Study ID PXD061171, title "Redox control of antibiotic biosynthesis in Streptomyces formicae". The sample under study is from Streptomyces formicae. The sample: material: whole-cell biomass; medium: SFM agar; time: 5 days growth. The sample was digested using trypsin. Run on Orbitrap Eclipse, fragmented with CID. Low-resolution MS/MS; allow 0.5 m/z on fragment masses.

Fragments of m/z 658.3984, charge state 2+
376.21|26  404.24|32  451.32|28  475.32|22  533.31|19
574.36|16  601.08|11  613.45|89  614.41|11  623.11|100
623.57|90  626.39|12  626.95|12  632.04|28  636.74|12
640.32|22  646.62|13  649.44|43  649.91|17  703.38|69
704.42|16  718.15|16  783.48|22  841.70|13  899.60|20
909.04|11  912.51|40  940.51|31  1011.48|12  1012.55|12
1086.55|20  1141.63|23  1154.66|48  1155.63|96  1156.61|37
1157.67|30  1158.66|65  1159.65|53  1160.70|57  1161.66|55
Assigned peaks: b1 (376.21), b2 (475.32), b3 (574.36), y5 (613.45), y5 isotope (614.41), precursor-H2O²⁺ (649.44), b4 (703.38), b4 isotope (704.42), b6 (899.60), y8 (940.51), b8 (1141.63)
Sequences that fit:
1. [+304.2071]-AVVEPVIER: near certain
Modified residues: a TMTpro tag on the N-terminus
Chemical formula: C53[13C]7H103N13[15N]2O17
Mass error: -0.7 ppm
Intensity explained: 27%
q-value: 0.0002
Species: Streptomyces formicae
Observed mass: 1314.782 Da
Order taken from the database: P5-V6, I7-E8